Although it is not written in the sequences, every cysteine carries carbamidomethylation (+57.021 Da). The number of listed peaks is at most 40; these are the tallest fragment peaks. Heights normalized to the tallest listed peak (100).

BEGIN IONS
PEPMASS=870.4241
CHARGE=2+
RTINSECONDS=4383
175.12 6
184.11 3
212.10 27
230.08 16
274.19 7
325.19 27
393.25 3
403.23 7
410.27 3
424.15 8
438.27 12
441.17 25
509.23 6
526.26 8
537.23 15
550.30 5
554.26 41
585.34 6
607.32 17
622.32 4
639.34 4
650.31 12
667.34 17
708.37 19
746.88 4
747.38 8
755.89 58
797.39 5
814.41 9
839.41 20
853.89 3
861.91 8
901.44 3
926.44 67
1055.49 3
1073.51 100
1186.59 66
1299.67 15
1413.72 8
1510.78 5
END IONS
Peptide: DNPNLLFSMTGFEVR
Confidence in the match: 0.99
Not ruled out: none
Mods: none; Calculated mass: 1738.8349 Da; Error: -0.7 ppm; Cleavages seen: 13 of 14; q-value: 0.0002; Source protein: Pre-mRNA-splicing factor spp42 (spp42, O14187); Residues: 1206-1220; Species: Schizosaccharomyces pombe; Neutral mass: 1738.834 Da; Stretches of unproven order: D1-N2
Ion assignments: 175.12 -> y_1 +R, 274.19 -> y_2 +V, 403.23 -> y_3 +E, 550.30 -> y_4 +F, 607.32 -> y_5 +G, 708.37 -> y_6 +T, 839.41 -> y_7 +M, 926.44 -> y_8 +S, 1073.51 -> y_9 +F, 1186.59 -> y_10 +L, 1299.67 -> y_11 +L, 1413.72 -> y_12 +N, 1510.78 -> y_13 +P, 755.89 -> y_13++, 230.08 -> b_2 +DN, 441.17 -> b_4 +PN, 554.26 -> b_5 +L, 667.34 -> b_6 +L, 814.41 -> b_7 +F, 901.44 -> b_8 +S, 1055.49 -> y_9-H2O, 746.88 -> y_13-H2O++, 747.38 -> y_13-NH3++, 424.15 -> b_4-NH3, 537.23 -> b_5-NH3, 650.31 -> b_6-NH3, 526.26 -> a_5, 639.34 -> a_6, 861.91 -> parent-NH3++, 184.11 -> int. NP-CO, 212.10 -> int. NP, 325.19 -> int. PNL, 438.27 -> int. PNLL, 585.34 -> int. PNLLF

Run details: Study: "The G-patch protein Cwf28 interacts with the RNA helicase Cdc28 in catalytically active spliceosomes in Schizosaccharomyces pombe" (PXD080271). Sample from Schizosaccharomyces pombe. Experimental condition: strain: h- cwf28-TAP::KanMX4; genotype: Cwf28 C-terminally TAP-tagged; material: tandem affinity purification eluate from cells; treatment: bait: Cwf28-TAP; medium: YE + 5S, 32 °C; extract: tandem affinity purification, tryptic digest. Peptides were generated by digestion with trypsin. Fragmentation by HCD; spectra measured on LTQ Orbitrap Elite.